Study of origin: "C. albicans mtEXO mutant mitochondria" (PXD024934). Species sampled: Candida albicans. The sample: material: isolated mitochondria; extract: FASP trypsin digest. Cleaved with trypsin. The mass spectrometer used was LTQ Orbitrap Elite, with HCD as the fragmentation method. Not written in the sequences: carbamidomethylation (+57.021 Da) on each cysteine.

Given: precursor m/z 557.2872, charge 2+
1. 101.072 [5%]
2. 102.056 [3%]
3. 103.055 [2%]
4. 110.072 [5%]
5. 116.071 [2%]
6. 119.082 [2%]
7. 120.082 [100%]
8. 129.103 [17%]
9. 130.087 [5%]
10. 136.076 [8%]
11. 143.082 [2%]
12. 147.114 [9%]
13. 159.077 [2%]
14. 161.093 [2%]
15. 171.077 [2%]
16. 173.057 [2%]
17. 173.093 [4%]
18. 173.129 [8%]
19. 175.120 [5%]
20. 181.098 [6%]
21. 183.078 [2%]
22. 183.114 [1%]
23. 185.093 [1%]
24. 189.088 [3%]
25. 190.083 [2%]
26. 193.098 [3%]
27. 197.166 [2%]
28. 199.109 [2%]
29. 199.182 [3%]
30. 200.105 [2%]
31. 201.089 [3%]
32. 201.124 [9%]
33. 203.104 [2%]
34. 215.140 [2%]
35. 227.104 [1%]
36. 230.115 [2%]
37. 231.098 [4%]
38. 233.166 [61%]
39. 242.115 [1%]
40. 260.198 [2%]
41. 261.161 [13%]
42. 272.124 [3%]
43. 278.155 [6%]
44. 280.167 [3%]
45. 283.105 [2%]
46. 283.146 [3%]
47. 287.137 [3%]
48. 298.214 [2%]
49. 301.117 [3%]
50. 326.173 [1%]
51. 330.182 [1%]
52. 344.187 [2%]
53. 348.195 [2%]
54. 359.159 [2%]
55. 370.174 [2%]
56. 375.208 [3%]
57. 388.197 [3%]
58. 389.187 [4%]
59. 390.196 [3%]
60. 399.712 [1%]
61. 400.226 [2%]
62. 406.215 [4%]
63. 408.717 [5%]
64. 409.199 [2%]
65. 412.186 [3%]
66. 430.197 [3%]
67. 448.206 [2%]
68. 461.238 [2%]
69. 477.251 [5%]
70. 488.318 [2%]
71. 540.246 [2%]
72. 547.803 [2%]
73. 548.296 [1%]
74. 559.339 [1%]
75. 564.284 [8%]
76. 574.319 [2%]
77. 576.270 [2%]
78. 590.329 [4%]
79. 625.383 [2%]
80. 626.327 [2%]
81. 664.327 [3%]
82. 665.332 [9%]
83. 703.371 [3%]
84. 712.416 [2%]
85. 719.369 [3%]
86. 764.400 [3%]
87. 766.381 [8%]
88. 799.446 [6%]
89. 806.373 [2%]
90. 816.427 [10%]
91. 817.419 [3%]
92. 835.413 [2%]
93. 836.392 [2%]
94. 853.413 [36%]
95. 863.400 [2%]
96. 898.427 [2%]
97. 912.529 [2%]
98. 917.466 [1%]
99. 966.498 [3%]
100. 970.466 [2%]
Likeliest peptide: FLSTTSAQMK (prob. 99%)
PTMs: none
Molecular formula: C48H80N12O16S
Monoisotopic mass: 1112.5536 Da
Error: +5.6 ppm
Intensity explained: 64%
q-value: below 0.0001
Protein: Small ribosomal subunit protein mS41 (FYV4, Q5A8X7)
Position in protein: 85-94
Precursor neutral mass: 1112.560 Da
Residues the ladder does not order: none
Ion assignments:
101.072	immonium Q
120.082	immonium F
129.103	y1-H2O
130.087	y1-NH3
147.114	y1
159.077	internal SA
161.093	internal ST-CO
171.077	internal ST-H2O
173.129	internal LS-CO
183.114	internal LS-H2O
185.093	internal TT-H2O
189.088	internal ST
200.105	internal AQ
201.124	internal LS
203.104	internal TT
233.166	a2
261.161	b2
278.155	y2
287.137	internal SAQ
330.182	b3-H2O
348.195	b3
389.187	y3-NH3
406.215	y3
477.251	y4
564.284	y5
665.332	y6
766.381	y7
836.392	y8-NH3
853.413	y8
966.498	y9